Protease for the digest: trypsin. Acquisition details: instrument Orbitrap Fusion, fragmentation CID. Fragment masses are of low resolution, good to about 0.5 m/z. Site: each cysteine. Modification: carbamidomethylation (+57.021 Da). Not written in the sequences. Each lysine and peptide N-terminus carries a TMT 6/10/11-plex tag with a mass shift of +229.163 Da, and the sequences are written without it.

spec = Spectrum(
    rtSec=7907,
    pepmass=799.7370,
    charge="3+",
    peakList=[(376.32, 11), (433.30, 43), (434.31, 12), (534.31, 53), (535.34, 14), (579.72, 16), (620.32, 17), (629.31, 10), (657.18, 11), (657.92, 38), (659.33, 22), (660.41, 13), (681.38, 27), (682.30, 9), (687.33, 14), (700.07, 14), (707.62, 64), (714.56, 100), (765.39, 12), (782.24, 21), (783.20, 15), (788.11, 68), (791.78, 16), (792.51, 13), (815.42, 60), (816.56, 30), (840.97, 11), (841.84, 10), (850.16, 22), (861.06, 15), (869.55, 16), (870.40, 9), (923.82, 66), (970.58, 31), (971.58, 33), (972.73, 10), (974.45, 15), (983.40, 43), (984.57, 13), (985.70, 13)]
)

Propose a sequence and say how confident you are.
FYFQPCGGNLDSTFTGK - 0.99

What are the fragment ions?
y1 = 376.32, y2 = 433.30, y2 13C = 434.31, y3 = 534.31, y3 13C = 535.34, a3 = 659.33, y4 = 681.38, y4 13C = 682.30, b3 = 687.33, b10(2+) = 707.62, y13(2+) = 791.78, b4 = 815.42, b4 13C = 816.56, y6 = 869.55, y6 13C = 870.40, b15(2+) = 983.40

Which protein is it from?
Autophagy-related protein 27 (PAPYR_4120, A0ABQ8UKJ7), residues 55 to 71.

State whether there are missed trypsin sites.
It has none.

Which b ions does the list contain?
b3, b4, b10 and b15.